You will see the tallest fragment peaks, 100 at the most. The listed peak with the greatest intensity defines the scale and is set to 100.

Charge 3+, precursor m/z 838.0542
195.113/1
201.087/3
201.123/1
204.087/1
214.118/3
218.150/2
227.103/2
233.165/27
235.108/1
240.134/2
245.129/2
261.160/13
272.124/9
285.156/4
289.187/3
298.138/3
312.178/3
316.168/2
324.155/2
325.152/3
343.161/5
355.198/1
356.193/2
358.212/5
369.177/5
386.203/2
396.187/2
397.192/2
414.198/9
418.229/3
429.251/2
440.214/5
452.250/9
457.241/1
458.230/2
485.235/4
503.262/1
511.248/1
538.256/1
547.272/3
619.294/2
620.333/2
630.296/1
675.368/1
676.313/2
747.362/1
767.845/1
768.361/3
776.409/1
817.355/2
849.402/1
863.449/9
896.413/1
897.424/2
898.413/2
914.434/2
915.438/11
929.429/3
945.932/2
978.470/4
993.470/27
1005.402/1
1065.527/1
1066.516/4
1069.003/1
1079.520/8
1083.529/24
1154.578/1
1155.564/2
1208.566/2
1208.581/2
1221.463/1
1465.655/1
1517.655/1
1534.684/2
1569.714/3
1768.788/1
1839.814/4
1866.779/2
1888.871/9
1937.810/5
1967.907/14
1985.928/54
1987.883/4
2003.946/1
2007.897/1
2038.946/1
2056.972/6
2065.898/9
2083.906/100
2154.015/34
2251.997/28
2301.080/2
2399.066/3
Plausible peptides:
1. LFPAPPEKS[+79.9663]QEETDSTKEEAAK (confidence 85%)
2. something else (confidence 15%)
Theoretical neutral mass: 2511.1418 Da | Mass error: -0.4 ppm | Source protein: Secretogranin-3 (Scg3, P47867) | Residues the ladder does not order: P5-S9, Q10-E11, A21-K22
Peak labels:
* 218.150 = y2
* 289.187 = y3
* 418.229 = y4
* 547.272 = y5
* 675.368 = y6
* 776.409 = y7
* 863.449 = y8
* 978.470 = y9
* 1079.520 = y10
* 1208.566 = y11
* 1465.655 = y13
* 2083.906 = y18
* 2251.997 = y20
* 2399.066 = y21
* 261.160 = b2
* 358.212 = b3
* 429.251 = b4
* 1534.684 = b13
* 767.845 = b13++
* 201.123 = y2-NH3
* 896.413 = y16-H3PO4++
* 1888.871 = y17-H3PO4
* 1985.928 = y18-H3PO4
* 2065.898 = y18-H2O
* 993.470 = y18-H3PO4++
* 2056.972 = y19-H3PO4
* 2154.015 = y20-H3PO4
* 2301.080 = y21-H3PO4
* 1517.655 = b13-NH3
* 233.165 = a2
* 195.113 = internal PP
* 201.087 = internal EA
* 227.103 = internal PE
* 245.129 = internal FP
* 272.124 = internal EAA
* 316.168 = internal FPA
* 324.155 = internal PPE
* 355.198 = internal PEK
* 452.250 = internal PPEK

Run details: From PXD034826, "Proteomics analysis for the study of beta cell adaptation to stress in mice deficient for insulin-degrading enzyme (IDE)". This one is from Mus musculus. Sample details: strain: NOD; material: pancreatic islets. Protein digestion was performed with trypsin. The measurements were made on timsTOF. Fragments with a clear isotope pattern were recalculated as singly charged ions.